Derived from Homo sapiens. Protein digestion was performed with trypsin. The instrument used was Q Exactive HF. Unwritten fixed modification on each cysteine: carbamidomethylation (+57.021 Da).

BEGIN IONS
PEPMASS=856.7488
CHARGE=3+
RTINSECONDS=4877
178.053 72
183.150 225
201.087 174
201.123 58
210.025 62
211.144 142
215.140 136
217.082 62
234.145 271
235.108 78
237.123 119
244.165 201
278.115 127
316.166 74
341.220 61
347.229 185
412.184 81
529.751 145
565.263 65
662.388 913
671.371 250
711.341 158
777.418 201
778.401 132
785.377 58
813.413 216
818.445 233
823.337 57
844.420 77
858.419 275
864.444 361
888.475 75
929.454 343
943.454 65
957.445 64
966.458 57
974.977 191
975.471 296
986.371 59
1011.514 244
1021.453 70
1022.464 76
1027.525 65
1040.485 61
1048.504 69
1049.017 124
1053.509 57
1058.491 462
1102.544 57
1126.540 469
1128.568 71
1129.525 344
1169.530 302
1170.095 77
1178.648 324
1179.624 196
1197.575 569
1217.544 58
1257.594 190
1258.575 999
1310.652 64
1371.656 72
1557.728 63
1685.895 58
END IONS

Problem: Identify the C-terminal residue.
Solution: Lysine [K].

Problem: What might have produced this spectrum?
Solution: VREYYFAEAQ(+0.98)IADFSDPAFISK
Confidence in the match: 0.98
Runners-up: none in contention

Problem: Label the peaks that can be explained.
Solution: y2 = 234.145 | y3 = 347.229 | y6 = 662.388 | y7 = 777.418 | y8 = 864.444 | y9 = 1011.514 | y10 = 1126.540 | y11 = 1197.575 | y12 = 1310.652 | b5 = 711.341 | b6 = 858.419 | b7 = 929.454 | b8 = 1058.491 | b8^2 = 529.751 | b9 = 1129.525 | b9^2 = 565.263 | b10 = 1258.575 | b11 = 1371.656 | b13 = 1557.728 | b8-18 = 1040.485 | internal AE = 201.087 | internal IS = 201.123 | internal FS = 235.108 | internal PAF = 316.166

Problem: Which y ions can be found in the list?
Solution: y2, y3, y6, y7, y8, y9, y10, y11 and y12.

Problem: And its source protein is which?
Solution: Heparin cofactor 2 (SERPIND1, P05546), residues 240 to 261.